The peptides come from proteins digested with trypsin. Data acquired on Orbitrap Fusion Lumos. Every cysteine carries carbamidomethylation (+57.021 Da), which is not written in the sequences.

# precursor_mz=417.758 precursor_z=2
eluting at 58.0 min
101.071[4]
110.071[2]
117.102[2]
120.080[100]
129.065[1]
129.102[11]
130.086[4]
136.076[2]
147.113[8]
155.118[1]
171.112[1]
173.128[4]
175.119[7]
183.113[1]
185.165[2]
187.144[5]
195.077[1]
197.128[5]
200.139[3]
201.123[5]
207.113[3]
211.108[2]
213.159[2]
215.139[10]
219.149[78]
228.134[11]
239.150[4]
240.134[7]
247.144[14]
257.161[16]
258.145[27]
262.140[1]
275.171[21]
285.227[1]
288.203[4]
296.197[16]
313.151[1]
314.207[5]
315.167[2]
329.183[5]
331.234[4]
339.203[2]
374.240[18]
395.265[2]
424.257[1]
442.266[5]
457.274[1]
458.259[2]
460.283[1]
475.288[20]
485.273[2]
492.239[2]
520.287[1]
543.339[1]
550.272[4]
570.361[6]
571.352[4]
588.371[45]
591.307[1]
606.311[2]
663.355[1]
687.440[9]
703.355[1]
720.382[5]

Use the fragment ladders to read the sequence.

Precursor m/z = 417.758, charge = 2+, neutral mass = 833.501 Da.

Take water plus a proton (19.018) as the start and read the y series from the C-terminus:
y1 147.113: +128.095 = K
y2 275.171: +128.058 = Q
y3 374.240: +99.069 = V
y4 475.288: +101.048 = T
y5 588.371: +113.083 = L/I
y6 687.440: +99.069 = V
MH+ exceeds the last y ion by 147.07, corresponding to F

The peptide FVLTVQK is the match, with a theoretical mass of 833.501 Da. The mass differences alone cannot distinguish L from I.

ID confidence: confident
Explained peaks: 101.071 [Q immonium], 120.080 [F immonium], 129.102 [y_1-18], 130.086 [y_1-17], 147.113 [y_1], 173.128 [TV-28 internal], 183.113 [TV-18 internal], 185.165 [VL-28 internal], 187.144 [LT-28 internal], 197.128 [LT-18 internal], 200.139 [VQ-28 internal], 201.123 [TV internal], 213.159 [VL internal], 215.139 [LT internal], 219.149 [a_2], 228.134 [VQ internal], 247.144 [b_2], 257.161 [y_2-18], 258.145 [y_2-17], 275.171 [y_2], 296.197 [VLT-18 internal], 314.207 [VLT internal], 329.183 [TVQ internal], 374.240 [y_3], 442.266 [LTVQ internal], 457.274 [y_4-18], 458.259 [y_4-17], 475.288 [y_4], 570.361 [y_5-18], 588.371 [y_5], 687.440 [y_6]